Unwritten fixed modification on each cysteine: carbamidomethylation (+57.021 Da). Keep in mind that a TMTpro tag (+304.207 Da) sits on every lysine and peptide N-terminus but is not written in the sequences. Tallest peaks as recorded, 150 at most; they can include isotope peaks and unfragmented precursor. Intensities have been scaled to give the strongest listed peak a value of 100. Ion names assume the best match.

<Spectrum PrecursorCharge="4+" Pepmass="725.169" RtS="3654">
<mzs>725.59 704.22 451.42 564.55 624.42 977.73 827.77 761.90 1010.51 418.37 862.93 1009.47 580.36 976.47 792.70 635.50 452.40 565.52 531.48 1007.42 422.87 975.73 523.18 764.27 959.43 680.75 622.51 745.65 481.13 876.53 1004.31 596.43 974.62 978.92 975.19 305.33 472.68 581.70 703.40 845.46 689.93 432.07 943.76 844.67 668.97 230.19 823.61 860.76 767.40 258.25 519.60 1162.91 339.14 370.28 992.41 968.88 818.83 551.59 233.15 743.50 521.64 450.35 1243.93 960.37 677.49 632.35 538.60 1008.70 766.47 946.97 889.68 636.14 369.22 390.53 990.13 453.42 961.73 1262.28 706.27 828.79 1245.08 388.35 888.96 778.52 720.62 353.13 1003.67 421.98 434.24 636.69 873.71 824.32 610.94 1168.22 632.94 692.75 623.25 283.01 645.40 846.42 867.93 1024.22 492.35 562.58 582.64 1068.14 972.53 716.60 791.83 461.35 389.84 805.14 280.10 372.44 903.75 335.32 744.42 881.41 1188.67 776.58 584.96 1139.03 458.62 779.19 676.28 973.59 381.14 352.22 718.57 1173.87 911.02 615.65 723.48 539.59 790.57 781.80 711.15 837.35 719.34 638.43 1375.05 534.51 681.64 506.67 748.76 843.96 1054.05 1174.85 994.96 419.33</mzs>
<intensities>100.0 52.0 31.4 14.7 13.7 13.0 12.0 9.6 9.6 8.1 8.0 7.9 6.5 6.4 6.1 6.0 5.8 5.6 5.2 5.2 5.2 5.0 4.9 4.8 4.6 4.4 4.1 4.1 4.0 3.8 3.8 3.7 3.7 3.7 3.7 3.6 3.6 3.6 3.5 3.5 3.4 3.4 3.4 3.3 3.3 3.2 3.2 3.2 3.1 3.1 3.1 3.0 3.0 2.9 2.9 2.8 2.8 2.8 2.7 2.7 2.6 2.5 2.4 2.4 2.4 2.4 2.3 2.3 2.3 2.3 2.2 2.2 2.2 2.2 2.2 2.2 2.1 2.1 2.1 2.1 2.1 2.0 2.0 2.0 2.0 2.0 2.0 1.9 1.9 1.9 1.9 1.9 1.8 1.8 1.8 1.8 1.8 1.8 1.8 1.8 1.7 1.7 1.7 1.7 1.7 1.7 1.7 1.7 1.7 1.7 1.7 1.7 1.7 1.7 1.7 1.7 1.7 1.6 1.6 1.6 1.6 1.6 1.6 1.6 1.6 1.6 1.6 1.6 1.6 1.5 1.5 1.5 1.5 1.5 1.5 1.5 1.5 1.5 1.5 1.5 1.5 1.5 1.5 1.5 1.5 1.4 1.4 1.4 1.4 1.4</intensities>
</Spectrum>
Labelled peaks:
451.42: y1 +K
564.55: y2 +L
635.50: y3 +A
418.37: b1 +L
531.48: b2 +L
961.73: b6
827.77: b13^2
419.33: b1 13C
452.40: y1 13C
565.52: y2 13C
Leading candidate: LLTETVNSVIAHAPPSAQEALK
Match confidence: firm
Mods: only the fixed ones | Elemental formula: C117[13C]14H219N29[15N]4O39 | Calculated mass: 2896.6519 Da | Organism: Mus musculus | Observed mass: 2896.647 Da | Order not shown by the fragments: T3-V6, N7-A13, P14-E19

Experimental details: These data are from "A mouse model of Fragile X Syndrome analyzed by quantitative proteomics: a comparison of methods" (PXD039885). Species sampled: Mus musculus. Experimental condition: material: cerebellum; tmt mix: wild type and Fmr1 knockout. For digestion, trypsin was used. Note that the data were acquired on Orbitrap Eclipse with HCD fragmentation. Low-resolution MS/MS; allow 0.5 m/z on fragment masses.